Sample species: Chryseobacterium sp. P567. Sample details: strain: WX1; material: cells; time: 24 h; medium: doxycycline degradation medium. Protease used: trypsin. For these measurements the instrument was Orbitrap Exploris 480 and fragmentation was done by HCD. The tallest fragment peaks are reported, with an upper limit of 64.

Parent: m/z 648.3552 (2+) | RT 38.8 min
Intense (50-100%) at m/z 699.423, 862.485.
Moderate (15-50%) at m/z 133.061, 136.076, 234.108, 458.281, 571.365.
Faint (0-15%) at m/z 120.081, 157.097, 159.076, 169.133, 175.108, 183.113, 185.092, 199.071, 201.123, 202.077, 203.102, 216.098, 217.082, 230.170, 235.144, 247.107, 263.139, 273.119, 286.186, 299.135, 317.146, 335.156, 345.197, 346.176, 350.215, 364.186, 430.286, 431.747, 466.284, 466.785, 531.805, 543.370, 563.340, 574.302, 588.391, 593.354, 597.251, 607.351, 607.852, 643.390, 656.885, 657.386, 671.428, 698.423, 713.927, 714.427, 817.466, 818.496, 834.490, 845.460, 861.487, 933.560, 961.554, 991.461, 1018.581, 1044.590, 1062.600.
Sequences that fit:
1. (+229.16)-DLLQYVTTN | 0.99
Chemical formula: C55[13C]4H95N12[15N]O19
Bond coverage: 8 of 8
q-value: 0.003
Order not fixed by the main ion series: none
Assigned peaks:
133.061,y1
136.076,imm Y
175.108,internal-TT-CO
183.113,internal-VT-H2O
185.092,internal-TT-H2O
201.123,internal-VT
203.102,internal-TT
216.098,y2-H2O
217.082,y2-NH3
230.170,intact tag
234.108,y2
235.144,internal-YV-CO
263.139,internal-YV
317.146,y3-H2O
335.156,y3
345.197,b1
346.176,internal-YVT-H2O
364.186,internal-YVT
430.286,a2
458.281,b2
543.370,a3
571.365,b3
671.428,a4
699.423,b4
834.490,a5
845.460,b5-NH3
862.485,b5
933.560,a6
961.554,b6
1044.590,b7-H2O
1062.600,b7